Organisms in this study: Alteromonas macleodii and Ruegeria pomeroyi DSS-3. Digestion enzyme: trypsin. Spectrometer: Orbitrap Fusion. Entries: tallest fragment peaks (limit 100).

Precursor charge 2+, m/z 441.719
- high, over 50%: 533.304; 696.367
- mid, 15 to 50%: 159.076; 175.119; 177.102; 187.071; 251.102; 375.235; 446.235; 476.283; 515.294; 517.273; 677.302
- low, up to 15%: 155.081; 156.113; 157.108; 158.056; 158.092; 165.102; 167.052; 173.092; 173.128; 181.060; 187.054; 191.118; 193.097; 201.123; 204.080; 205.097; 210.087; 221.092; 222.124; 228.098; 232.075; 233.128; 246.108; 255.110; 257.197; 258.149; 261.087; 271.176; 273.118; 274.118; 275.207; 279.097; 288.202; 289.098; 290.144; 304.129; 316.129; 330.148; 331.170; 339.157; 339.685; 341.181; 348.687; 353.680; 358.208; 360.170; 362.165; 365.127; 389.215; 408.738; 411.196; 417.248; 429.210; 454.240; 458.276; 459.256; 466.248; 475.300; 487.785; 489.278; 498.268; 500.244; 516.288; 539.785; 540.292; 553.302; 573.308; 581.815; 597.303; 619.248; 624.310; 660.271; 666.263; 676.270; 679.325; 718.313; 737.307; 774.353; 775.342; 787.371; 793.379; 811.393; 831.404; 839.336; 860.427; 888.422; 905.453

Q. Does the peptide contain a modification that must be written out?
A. The answer is no.

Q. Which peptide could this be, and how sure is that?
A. ADYGTSLR
Certainty: very high, 99%

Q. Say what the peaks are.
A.
  157.108 y1-H2O
  158.092 y1-NH3
  159.076 a2
  173.128 int SL-CO
  175.119 y1
  187.071 b2
  193.097 int YG-CO
  201.123 int SL
  221.092 int YG
  228.098 int GTS-H2O
  246.108 int GTS
  251.102 int DY-CO
  258.149 y5-H2O^2
  271.176 y2-NH3
  279.097 int DY
  288.202 y2
  339.685 y6-H2O^2
  348.687 y6^2
  358.208 y3-NH3
  375.235 y3
  458.276 y4-H2O
  459.256 y4-NH3
  476.283 y4
  515.294 y5-H2O
  533.304 y5
  696.367 y6
  793.379 y7-H2O
  811.393 y7
Probable second peptide in the scan: GFC(cam)AGVDR/2 at m/z 441.20, with b2 205.097, y2 290.144, b3 365.127, y3 389.215, y4 446.235, y5 517.273, y6 677.302